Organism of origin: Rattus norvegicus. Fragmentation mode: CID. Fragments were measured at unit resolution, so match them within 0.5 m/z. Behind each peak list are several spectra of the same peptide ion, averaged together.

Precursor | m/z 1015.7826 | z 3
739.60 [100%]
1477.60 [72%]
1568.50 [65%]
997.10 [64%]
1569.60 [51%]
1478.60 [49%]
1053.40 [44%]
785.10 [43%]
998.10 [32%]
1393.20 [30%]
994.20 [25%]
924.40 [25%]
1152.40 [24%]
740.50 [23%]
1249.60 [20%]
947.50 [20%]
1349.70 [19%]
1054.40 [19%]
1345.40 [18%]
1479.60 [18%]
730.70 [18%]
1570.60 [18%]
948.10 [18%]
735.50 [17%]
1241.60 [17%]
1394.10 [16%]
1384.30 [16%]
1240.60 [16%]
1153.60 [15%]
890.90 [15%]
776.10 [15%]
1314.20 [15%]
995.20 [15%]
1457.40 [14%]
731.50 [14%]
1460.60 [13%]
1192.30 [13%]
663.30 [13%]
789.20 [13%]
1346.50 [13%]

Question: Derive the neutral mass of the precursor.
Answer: The neutral mass is 3044.326 Da, from (m/z − 1.00728) × 3.

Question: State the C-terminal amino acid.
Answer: Asparagine, N.

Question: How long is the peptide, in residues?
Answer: Length: 27 residues.

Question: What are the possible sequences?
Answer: APKPEDIDEEDDDVPDLVENFDEASKN (0.99)

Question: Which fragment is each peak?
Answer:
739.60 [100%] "y_13^2"
1477.60 [72%] "y_13"
1568.50 [65%] "b_14"
997.10 [64%] "b_18^2"
1569.60 [51%] "b_14 M+1"
1478.60 [49%] "y_13 M+1"
1053.40 [44%] "y_9"
785.10 [43%] "b_14^2"
998.10 [32%] "unknown"
1393.20 [30%] "b_25^2"
994.20 [25%] "unknown"
924.40 [25%] "y_8"
1152.40 [24%] "y_10"
740.50 [23%] "unknown"
1249.60 [20%] "b_22^2"
947.50 [20%] "b_17^2"
1349.70 [19%] "b_24^2"
1054.40 [19%] "y_9 M+1"
1345.40 [18%] "unknown"
1479.60 [18%] "unknown"
730.70 [18%] "unknown"
1570.60 [18%] "unknown"
948.10 [18%] "unknown"
735.50 [17%] "b_13^2"
1241.60 [17%] "unknown"
1394.10 [16%] "unknown"
1384.30 [16%] "unknown"
1240.60 [16%] "b_22-18^2"
1153.60 [15%] "y_10 M+1"
890.90 [15%] "b_16^2"
776.10 [15%] "unknown"
1314.20 [15%] "b_23^2"
995.20 [15%] "unknown"
1457.40 [14%] "b_26^2"
731.50 [14%] "unknown"
1460.60 [13%] "y_13-17"
1192.30 [13%] "b_21^2"
663.30 [13%] "y_6"
789.20 [13%] "y_14^2"
1346.50 [13%] "unknown"